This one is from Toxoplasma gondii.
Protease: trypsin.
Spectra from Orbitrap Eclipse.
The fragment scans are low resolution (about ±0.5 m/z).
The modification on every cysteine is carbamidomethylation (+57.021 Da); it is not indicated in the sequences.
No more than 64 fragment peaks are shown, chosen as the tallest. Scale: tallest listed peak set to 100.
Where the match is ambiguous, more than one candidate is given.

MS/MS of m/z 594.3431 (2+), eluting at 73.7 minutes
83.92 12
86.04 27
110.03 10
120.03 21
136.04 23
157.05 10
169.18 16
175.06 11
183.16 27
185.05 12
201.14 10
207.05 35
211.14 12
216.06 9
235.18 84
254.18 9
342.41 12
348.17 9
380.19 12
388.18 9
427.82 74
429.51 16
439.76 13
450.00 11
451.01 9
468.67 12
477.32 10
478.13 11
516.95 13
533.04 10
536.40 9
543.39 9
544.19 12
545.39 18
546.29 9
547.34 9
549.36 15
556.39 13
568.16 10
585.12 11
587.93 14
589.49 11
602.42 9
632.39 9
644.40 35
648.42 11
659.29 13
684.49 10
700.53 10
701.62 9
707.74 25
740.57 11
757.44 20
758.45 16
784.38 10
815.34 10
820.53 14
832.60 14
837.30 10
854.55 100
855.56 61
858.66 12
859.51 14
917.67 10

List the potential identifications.
SFVPLVEQLR
Probability correct: 0.99

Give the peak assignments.
854.55 (y7); 235.18 (b2); 427.82 (y7^2); 855.56 (y7 M+1); 207.05 (a2); 644.40 (y5); 86.04 (imm L/I); 120.03 (imm F); 757.44 (y6); 545.39 (y4); 175.06 (y1); 477.32 (y8^2); 546.29 (y4 M+1)

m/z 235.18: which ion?
m/z 235.18 corresponds to b2, i.e. the first 2 residues (SF), charge 1+.

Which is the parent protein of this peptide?
Protein phosphatase 2C domain-containing protein (TGME49_202610, S8GEE0), residues 585 to 594.

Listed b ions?
b2.

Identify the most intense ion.
Assignment for m/z 854.55: y7, i.e. the last 7 residues (PLVEQLR), charge 1+.